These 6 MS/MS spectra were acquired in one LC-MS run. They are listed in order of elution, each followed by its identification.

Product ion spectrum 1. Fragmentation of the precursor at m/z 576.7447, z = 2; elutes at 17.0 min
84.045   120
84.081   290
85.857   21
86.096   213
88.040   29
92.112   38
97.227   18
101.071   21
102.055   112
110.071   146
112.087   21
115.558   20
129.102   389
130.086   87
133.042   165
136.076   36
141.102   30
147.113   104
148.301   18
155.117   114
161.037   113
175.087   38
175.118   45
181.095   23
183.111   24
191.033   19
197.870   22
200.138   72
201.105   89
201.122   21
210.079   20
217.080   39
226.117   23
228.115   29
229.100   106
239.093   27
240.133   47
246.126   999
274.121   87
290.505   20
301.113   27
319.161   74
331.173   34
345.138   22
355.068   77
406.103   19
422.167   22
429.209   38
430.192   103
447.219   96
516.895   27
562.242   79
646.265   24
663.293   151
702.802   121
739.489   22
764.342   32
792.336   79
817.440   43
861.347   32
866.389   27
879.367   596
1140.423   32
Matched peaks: [(147.113, "y1+ +K"), (319.161, "y3+ +GD"), (447.219, "y4+ +Q"), (562.242, "y5+ +D"), (663.293, "y6+ +T"), (792.336, "y7+ +E"), (879.367, "y8+ +S"), (274.121, "b2+ +C[Carbamidomethyl]I"), (129.102, "y1-H2O+"), (130.086, "y1-NH3+"), (429.209, "y4-H2O+"), (430.192, "y4-NH3+"), (646.265, "y6-NH3+"), (133.042, "a1+"), (246.126, "a2+"), (183.111, "internal IS-H2O"), (201.122, "internal IS"), (217.080, "internal SE"), (301.113, "internal DQG"), (345.138, "internal TDQ"), (84.045, "immonium E-H2O"), (84.081, "immonium K-NH3"), (86.096, "immonium L/I"), (88.040, "immonium D"), (101.071, "immonium Q"), (102.055, "immonium E")]
First choice: C[Carbamidomethyl]ISETDQGDK (confidence 0.99)
Cleavages seen: 7 of 9 | Precursor neutral mass: 1151.475 Da

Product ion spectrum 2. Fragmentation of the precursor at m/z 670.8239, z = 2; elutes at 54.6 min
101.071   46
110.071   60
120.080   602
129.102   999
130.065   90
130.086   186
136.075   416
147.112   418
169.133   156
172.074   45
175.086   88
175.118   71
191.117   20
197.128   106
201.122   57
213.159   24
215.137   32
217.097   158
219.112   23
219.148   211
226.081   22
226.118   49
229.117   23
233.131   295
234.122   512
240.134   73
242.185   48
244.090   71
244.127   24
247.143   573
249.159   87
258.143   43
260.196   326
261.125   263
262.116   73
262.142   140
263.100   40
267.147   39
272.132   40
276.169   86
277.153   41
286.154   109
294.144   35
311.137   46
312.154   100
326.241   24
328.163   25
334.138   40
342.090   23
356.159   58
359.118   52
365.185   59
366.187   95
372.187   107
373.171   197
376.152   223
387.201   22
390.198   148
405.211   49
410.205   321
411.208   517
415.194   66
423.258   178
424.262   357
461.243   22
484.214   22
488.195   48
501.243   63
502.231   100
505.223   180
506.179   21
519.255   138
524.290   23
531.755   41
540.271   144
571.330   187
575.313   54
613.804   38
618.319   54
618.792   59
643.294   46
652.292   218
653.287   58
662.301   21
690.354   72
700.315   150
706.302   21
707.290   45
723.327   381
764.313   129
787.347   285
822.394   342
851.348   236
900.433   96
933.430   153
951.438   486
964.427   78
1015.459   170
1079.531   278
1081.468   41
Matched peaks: [(147.112, "y1+ +K"), (262.142, "y2+ +D"), (390.198, "y3+ +Q"), (505.223, "y4+ +D"), (652.292, "y5+ +F"), (723.327, "y6+ +A"), (822.394, "y7+ +V"), (951.438, "y8+ +E"), (613.804, "y10++ +FK"), (262.116, "b2+ +NF"), (519.255, "b4+ +KE"), (618.319, "b5+ +V"), (129.102, "y1-H2O+"), (130.086, "y1-NH3+"), (244.127, "y2-H2O+"), (372.187, "y3-H2O+"), (373.171, "y3-NH3+"), (488.195, "y4-NH3+"), (706.302, "y6-NH3+"), (501.243, "b4-H2O+"), (502.231, "b4-NH3+"), (410.205, "b7-NH3++"), (234.122, "a2+"), (334.138, "internal AFD"), (359.118, "internal DQD"), (387.201, "internal FKE-H2O"), (405.211, "internal FKE"), (101.071, "immonium Q"), (120.080, "immonium F")]
First choice: NFKEVAFDQDK (confidence 0.90)
Cleavages seen: 10 of 10 | Precursor neutral mass: 1339.633 Da

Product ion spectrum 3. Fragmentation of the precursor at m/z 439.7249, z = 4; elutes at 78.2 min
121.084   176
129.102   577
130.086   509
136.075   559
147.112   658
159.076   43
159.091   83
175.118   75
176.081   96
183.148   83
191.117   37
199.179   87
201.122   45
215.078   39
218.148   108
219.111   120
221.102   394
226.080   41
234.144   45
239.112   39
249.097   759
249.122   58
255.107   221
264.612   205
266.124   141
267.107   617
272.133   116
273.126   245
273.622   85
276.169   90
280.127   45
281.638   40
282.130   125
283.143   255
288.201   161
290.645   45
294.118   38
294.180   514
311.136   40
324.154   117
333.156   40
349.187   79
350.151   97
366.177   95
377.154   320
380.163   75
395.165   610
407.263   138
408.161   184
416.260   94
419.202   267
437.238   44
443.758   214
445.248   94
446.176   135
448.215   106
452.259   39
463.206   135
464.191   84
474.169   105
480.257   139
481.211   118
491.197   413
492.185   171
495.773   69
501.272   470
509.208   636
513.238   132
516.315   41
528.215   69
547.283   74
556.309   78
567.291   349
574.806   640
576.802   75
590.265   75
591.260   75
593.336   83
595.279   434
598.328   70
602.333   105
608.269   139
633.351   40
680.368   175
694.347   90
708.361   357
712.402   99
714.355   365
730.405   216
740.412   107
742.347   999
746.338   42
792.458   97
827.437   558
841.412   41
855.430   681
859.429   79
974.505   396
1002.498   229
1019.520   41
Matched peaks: [(147.112, "y1+ +K"), (294.180, "y2+ +F"), (407.263, "y3+ +L"), (633.351, "y5+ +PE"), (730.405, "y6+ +P"), (443.758, "y7++ +R"), (501.272, "y8++ +D"), (574.806, "y9++ +F"), (267.107, "b2+ +EH"), (395.165, "b3+ +Q"), (509.208, "b4+ +N"), (255.107, "b4++"), (608.269, "b5+ +V"), (129.102, "y1-H2O+"), (130.086, "y1-NH3+"), (276.169, "y2-H2O+"), (712.402, "y6-H2O+"), (249.097, "b2-H2O+"), (377.154, "b3-H2O+"), (491.197, "b4-H2O+"), (492.185, "b4-NH3+"), (590.265, "b5-H2O+"), (239.112, "a2+"), (481.211, "a4+"), (324.154, "internal PPE"), (380.163, "internal HQN"), (419.202, "internal FDR"), (437.238, "internal PPEL"), (480.257, "internal RPPE")]
First choice: EHQNVFDRPPELFK (confidence 0.99)
Cleavages seen: 11 of 13 | Precursor neutral mass: 1754.870 Da

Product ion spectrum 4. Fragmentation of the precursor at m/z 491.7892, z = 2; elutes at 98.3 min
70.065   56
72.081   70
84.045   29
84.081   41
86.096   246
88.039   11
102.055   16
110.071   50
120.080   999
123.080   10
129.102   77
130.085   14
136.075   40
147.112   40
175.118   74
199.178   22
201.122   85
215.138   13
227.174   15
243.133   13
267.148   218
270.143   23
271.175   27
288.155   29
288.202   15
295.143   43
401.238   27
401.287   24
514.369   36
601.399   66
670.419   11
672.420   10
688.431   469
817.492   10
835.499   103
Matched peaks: [(175.118, "y1+ +R"), (288.202, "y2+ +I"), (401.287, "y3+ +L"), (514.369, "y4+ +L"), (601.399, "y5+ +S"), (688.431, "y6+ +S"), (835.499, "y7+ +F"), (295.143, "b2+ +FF"), (271.175, "y2-NH3+"), (670.419, "y6-H2O+"), (817.492, "y7-H2O+"), (267.148, "a2+"), (199.178, "internal LL-CO"), (201.122, "internal SL"), (227.174, "internal LL"), (270.143, "internal SSL-H2O"), (288.155, "internal SSL"), (401.238, "internal SSLL"), (86.096, "immonium L/I"), (120.080, "immonium F")]
First choice: FFSSLLIR (confidence 0.99)
Cleavages seen: 7 of 7 | Precursor neutral mass: 981.564 Da

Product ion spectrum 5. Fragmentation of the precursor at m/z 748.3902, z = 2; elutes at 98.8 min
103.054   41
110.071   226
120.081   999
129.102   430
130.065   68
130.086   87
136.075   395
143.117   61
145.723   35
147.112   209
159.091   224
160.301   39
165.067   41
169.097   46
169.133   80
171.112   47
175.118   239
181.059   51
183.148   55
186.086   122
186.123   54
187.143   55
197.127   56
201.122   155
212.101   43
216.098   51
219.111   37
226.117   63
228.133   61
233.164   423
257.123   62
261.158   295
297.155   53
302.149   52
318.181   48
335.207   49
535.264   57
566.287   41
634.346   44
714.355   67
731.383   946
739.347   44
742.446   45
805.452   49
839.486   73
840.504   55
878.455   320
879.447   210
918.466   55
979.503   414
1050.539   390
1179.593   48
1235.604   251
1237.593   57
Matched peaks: [(175.118, "y1+ +R"), (535.264, "y4+ +SC[Carbamidomethyl]L"), (731.383, "y6+ +PV"), (878.455, "y7+ +F"), (979.503, "y8+ +T"), (1050.539, "y9+ +A"), (1235.604, "y11+ +GQ"), (261.158, "b2+ +FL"), (318.181, "b3+ +G"), (714.355, "y6-NH3+"), (233.164, "a2+"), (143.117, "internal LG-CO"), (169.133, "internal PV-CO"), (171.112, "internal LG"), (186.086, "internal GQ"), (197.127, "internal PV"), (257.123, "internal GQA"), (120.081, "immonium F")]
First choice: FLGQATFPVSC[Carbamidomethyl]LR (confidence 0.99)
Cleavages seen: 8 of 12 | Precursor neutral mass: 1494.766 Da

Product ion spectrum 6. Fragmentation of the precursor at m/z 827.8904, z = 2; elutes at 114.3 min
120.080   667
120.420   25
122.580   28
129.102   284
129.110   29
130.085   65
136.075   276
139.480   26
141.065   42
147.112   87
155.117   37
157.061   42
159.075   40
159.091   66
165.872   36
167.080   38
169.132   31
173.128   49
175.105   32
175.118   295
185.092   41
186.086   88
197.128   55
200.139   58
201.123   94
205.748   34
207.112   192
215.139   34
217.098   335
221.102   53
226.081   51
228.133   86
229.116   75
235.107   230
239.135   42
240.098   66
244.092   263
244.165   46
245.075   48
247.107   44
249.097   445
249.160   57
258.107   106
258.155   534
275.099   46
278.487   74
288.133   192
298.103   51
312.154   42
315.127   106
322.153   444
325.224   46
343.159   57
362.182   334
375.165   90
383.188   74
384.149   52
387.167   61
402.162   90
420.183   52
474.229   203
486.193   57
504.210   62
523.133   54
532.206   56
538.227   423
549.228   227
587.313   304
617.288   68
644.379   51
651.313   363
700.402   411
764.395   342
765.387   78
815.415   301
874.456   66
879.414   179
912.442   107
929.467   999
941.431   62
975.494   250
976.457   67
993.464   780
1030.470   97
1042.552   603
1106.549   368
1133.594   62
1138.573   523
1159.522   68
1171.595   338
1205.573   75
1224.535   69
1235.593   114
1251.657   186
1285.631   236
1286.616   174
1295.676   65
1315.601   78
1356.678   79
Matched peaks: [(175.118, "y1+ +R"), (322.153, "y2+ +M[Oxidation]"), (538.227, "y4+ +TD"), (651.313, "y5+ +L"), (764.395, "y6+ +L"), (879.414, "y7+ +D"), (993.464, "y8+ +N"), (1106.549, "y9+ +I"), (1235.593, "y10+ +E"), (235.107, "b2+ +FS"), (420.183, "b4+ +AN"), (549.228, "b5+ +E"), (258.155, "y2-CH4SO+"), (474.229, "y4-CH4SO+"), (587.313, "y5-CH4SO+"), (929.467, "y8-CH4SO+"), (1042.552, "y9-CH4SO+"), (1171.595, "y10-CH4SO+"), (1285.631, "y11-CH4SO+"), (1356.678, "y12-CH4SO+"), (217.098, "b2-H2O+"), (288.133, "b3-H2O+"), (532.206, "b5-NH3+"), (1315.601, "b12-H2O+"), (207.112, "a2+"), (315.127, "internal ANE"), (343.159, "internal IND"), (402.162, "internal SANE"), (120.080, "immonium F")]
First choice: FSANEINDLLTDM[Oxidation]R (confidence 0.99)
Cleavages seen: 10 of 13 | Precursor neutral mass: 1653.766 Da

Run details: Organism(s): Mytilus edulis. Sample conditions: material: digestive gland mitochondria; extract: phosphoprotein enrichment; treatment: normoxic control. For digestion, trypsin was used. Analysis was carried out on Q Exactive.